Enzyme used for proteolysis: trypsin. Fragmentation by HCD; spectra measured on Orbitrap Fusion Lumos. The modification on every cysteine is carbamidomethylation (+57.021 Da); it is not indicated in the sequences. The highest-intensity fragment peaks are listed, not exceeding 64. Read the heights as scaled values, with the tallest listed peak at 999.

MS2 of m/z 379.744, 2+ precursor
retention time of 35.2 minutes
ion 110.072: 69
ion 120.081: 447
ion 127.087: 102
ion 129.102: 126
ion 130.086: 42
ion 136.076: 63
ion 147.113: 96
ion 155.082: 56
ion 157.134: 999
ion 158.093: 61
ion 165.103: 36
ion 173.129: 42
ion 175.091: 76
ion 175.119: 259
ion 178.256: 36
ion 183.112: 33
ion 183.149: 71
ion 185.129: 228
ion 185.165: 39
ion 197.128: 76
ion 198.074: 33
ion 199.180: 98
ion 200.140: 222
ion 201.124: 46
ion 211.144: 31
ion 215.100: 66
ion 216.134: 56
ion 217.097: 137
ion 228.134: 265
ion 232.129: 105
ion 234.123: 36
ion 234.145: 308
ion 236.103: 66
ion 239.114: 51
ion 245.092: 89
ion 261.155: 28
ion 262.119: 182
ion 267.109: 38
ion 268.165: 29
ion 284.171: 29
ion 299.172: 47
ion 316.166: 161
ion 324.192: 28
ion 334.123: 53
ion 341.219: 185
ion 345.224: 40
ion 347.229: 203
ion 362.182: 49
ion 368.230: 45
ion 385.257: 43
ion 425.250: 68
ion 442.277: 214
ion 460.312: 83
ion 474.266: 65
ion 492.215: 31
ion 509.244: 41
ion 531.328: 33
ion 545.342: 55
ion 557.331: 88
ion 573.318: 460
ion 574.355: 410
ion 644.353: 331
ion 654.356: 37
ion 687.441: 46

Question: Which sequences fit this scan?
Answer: {"AINLLSK": "almost certain, 99%"}

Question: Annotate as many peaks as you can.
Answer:
129.102: y1-H2O
130.086: y1-NH3
147.113: y1
157.134: a2
185.129: b2
216.134: y2-H2O
234.145: y2
299.172: b3
341.219: internal INL
347.229: y3
460.312: y4
557.331: y5-NH3
574.355: y5
687.441: y6
Probable co-eluting peptide: IAMGPLR, 2+, precursor 379.22. Ions: y1 175.119, y3 385.257, y4 442.277, y5 573.318, y6 644.353